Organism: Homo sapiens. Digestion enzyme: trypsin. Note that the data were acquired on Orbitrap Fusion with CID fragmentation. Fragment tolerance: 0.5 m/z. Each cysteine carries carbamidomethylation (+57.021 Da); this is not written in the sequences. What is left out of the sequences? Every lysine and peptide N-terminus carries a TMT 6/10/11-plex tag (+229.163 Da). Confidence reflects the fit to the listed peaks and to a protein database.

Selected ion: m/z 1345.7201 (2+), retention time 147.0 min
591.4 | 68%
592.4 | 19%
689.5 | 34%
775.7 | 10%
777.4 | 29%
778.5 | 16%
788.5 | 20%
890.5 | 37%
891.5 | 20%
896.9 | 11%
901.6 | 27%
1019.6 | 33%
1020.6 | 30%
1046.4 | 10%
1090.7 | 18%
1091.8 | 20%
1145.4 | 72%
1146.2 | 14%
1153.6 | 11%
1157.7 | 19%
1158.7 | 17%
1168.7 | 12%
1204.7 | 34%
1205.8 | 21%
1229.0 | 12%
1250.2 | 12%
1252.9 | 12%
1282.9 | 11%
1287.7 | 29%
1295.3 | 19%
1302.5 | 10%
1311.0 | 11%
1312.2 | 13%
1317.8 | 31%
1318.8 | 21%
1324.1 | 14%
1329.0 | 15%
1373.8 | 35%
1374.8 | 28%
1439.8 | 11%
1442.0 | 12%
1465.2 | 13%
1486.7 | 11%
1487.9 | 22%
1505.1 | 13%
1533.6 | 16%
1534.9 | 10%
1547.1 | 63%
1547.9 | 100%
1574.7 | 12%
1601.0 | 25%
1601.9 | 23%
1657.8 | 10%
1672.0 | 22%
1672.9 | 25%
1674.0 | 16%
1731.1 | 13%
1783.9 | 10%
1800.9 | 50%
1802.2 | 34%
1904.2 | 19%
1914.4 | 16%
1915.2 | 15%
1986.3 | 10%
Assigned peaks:
y6	689.5
y7	788.5
y8	901.6
y10	1157.7
y12	1373.8
y13	1486.7
y14	1601.0
y15	1672.0
y16	1800.9
b3	591.4
b4	777.4
b5	890.5
b6	1019.6
b7	1090.7
b8	1204.7
b9	1317.8
b3 isotope	592.4
b4 isotope	778.5
b5 isotope	891.5
y10 isotope	1158.7
b8 isotope	1205.8
b9 isotope	1318.8
y12 isotope	1374.8
y14 isotope	1601.9
y15 isotope	1672.9
Matches:
  VFDWIEANLSEQQIVSNTLVR, 99%
Molecular formula: C118[13C]4H193N30[15N]O37; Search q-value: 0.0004; Protein match: Eukaryotic translation initiation factor 4 gamma 1 (EIF4G1, Q04637); Residues: 1460-1480; Taxon: Homo sapiens; Precursor neutral mass: 2689.426 Da